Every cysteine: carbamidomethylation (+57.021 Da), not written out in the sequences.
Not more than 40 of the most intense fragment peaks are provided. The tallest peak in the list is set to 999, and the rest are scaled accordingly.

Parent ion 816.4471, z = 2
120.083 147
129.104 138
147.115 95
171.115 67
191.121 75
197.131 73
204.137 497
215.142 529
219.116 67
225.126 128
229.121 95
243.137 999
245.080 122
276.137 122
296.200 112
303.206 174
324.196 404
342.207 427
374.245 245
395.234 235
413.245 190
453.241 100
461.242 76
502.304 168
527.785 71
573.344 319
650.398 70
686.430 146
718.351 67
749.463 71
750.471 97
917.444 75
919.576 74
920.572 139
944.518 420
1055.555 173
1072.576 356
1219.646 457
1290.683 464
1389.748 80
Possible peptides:
1) ELVAFQEEIAQAVGK (0.98)
Molecular formula: C73H118N18O24; Calculated monoisotopic mass: 1630.8566 Da; Precursor error: +14.1 ppm; Intensity explained: 86%; Cleavages seen: 12 of 14; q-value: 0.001; Protein: Polyribonucleotide nucleotidyltransferase (pnp, A0A7Z8CYB3); Position in protein: 213-227; Taxon: Carnobacterium divergens; Precursor neutral mass: 1630.880 Da; Stretches of unproven order: E1-L2
Matched peaks: 120.083 (immonium F); 129.104 (y1-H2O); 147.115 (y1); 171.115 (int(VA)); 191.121 (int(AF-CO)); 204.137 (y2); 215.142 (a2); 219.116 (int(AF)); 225.126 (b2-H2O); 243.137 (b2); 276.137 (int(FQ)); 303.206 (y3); 324.196 (b3-H2O); 342.207 (b3); 374.245 (y4); 395.234 (b4-H2O); 413.245 (b4); 502.304 (y5); 527.785 (y10-H2O 2+); 573.344 (y6); 686.430 (y7); 944.518 (y9); 1055.555 (y10-NH3); 1072.576 (y10); 1219.646 (y11); 1290.683 (y12); 1389.748 (y13)

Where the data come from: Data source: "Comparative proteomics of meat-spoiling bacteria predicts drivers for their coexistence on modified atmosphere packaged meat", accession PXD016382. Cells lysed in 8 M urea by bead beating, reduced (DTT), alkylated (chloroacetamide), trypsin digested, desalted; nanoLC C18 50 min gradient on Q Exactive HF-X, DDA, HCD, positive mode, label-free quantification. Peptides were produced with trypsin as the protease. For these measurements the instrument was Q Exactive HF-X and fragmentation was done by HCD.